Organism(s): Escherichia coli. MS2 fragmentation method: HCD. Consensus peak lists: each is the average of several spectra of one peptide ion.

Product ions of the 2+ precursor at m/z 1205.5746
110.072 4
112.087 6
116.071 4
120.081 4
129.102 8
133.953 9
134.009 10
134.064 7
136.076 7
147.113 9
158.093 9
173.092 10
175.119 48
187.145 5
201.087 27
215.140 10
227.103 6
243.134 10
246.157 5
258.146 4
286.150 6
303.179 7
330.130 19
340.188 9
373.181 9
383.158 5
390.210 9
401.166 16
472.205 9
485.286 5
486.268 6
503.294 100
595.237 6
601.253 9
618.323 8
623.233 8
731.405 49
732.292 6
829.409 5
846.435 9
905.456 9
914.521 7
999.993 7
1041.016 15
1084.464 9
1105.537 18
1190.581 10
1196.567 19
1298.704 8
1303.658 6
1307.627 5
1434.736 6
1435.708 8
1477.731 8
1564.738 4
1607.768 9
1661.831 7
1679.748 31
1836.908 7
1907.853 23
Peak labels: y1 +R at 175.12, y2 +A at 246.16, y3 +G at 303.18, y4 +S at 390.21, y5 +L at 503.29, y6 +D at 618.32, y7 +I at 731.41, y8 +D at 846.44, y12 at 1298.70, y20++ at 1041.02, y21++ +E at 1105.54, b2 +AE at 201.09, b3 +E at 330.13, b4 +A at 401.17, b5 +A at 472.21, b6 +E(na) at 623.23, b16 at 1679.75, b18 +ID at 1907.85, y1-NH3 at 158.09, y3-NH3 at 286.15, y4-NH3 at 373.18, y5-H2O at 485.29, y5-NH3 at 486.27, y8-NH3 at 829.41, b4-H2O at 383.16, a2 at 173.09, a6 at 595.24, precursor-H2O++ at 1196.57, int LE-CO at 215.14, int LE at 243.13, int LSG at 258.15, immonium R-NH3 at 112.09
Top hit: AEEAAEMAISSPLLEDIDLSGAR with a sodium ion in place of a proton (+21.982 Da) (unlocalised)
Match probability: 99%
From protein: Cell division protein FtsZ (ftsZ, P0A9A6)
Taxon: Escherichia coli